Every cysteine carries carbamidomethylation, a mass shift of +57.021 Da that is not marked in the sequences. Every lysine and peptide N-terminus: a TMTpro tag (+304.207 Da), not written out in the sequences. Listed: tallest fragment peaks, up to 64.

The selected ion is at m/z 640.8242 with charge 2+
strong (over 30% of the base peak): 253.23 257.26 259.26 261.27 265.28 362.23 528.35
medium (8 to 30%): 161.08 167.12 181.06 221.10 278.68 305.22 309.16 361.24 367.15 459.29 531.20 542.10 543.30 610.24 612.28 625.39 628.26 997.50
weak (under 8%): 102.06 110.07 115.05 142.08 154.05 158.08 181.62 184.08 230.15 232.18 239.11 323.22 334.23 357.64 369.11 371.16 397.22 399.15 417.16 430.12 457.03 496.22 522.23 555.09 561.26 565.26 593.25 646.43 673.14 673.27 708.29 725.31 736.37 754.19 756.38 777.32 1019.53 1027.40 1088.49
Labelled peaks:
* 531.20 = y5
* 628.26 = y6 +P
* 725.31 = y7 +P
* 362.23 = b1 +G
* 459.29 = b2 +P
* 1019.53 = b8
* 115.05 = y1-H2O
* 610.24 = y6-H2O
* 708.29 = y7-NH3
* 528.35 = a3
* 399.15 = int(PGDE)
* 593.25 = int(PPPGDE)
* 102.06 = immonium E
* 305.22 = intact tag
Assignment: GPPPPPGDEN, 99%
Formula: C50[13C]7H86N12[15N]2O19 | Calculated monoisotopic mass: 1279.6369 Da | Precursor mass error: -2.4 ppm | Explained intensity: 28% | Bond coverage: 6 of 9 | Peptide ends: one end was not made by the enzyme | Order not fixed by the main ion series: P6-D8, E9-N10

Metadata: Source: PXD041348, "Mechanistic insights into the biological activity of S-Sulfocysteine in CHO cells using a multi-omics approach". Organism: Cricetulus griseus. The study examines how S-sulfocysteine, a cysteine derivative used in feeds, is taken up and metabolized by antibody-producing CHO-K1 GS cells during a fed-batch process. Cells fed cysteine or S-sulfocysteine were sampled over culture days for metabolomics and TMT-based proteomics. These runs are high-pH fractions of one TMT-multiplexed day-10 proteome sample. Sample details: run type: fraction series; strain: CHO-K1 GS; material: cells; extract: tryptic peptides, high pH reversed-phase fraction; fraction: fraction 1. Digest: trypsin. The instrument used was timsTOF Pro.